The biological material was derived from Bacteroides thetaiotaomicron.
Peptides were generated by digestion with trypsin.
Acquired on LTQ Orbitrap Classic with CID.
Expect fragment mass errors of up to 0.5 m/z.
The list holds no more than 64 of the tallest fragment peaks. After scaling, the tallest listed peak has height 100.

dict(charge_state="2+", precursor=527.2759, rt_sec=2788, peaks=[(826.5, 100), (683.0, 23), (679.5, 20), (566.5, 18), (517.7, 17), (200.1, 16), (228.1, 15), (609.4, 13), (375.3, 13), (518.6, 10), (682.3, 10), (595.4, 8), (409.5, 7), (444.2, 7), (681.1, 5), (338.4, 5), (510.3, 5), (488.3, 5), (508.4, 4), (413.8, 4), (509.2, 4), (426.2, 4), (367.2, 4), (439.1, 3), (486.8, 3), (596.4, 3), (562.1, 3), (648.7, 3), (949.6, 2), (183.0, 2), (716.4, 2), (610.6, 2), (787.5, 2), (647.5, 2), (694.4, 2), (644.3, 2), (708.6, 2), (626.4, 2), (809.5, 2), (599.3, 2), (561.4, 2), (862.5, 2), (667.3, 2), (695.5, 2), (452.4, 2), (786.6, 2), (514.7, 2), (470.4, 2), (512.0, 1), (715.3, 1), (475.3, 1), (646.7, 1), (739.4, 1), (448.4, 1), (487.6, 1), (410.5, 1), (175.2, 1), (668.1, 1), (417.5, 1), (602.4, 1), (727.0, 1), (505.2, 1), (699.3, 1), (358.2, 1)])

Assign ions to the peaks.
y2: 338.4
y4: 566.5
y5: 679.5
y6: 826.5
y6++: 413.8
b2: 228.1
b3: 375.3
b4: 488.3
b6: 716.4
a2: 200.1

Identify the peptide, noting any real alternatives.
NIFINNYR [almost certain, 99%]

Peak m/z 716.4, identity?
m/z 716.4 corresponds to b6, i.e. the first 6 residues (NIFINN), charge 1+.

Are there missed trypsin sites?
The peptide contains none.